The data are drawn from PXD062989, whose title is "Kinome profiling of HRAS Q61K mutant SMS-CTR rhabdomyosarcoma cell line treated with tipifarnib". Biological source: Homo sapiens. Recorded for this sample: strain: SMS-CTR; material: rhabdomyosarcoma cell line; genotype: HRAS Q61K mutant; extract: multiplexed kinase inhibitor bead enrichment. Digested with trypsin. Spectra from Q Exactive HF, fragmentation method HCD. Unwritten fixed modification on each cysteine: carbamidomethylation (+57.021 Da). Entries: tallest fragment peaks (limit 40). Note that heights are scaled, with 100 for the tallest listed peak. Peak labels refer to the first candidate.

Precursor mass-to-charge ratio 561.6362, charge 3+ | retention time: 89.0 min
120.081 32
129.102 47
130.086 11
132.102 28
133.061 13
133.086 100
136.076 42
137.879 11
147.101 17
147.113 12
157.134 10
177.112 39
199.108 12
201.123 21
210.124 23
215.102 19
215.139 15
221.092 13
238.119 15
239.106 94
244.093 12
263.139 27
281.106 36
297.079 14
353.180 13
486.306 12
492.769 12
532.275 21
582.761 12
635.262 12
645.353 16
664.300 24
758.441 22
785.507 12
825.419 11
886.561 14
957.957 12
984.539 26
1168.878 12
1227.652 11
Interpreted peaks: 129.102 = y1-H2O, 130.086 = y1-NH3, 147.113 = y1, 215.102 = b2, 492.769 = y8 2+, 532.275 = y4, 645.353 = y5, 758.441 = y6, 984.539 = y8
Leading candidate: VDVANSLPELLEQQK 0.90
Elemental formula: C73H123N19O26 | Mass error: -1.1 ppm | Intensity explained: 21% | Bonds covered: 6 of 14 | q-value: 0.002 | Protein's organism: Homo sapiens | Order not shown by the fragments: V1-D2, V3-L7, P8-E9, E12-Q14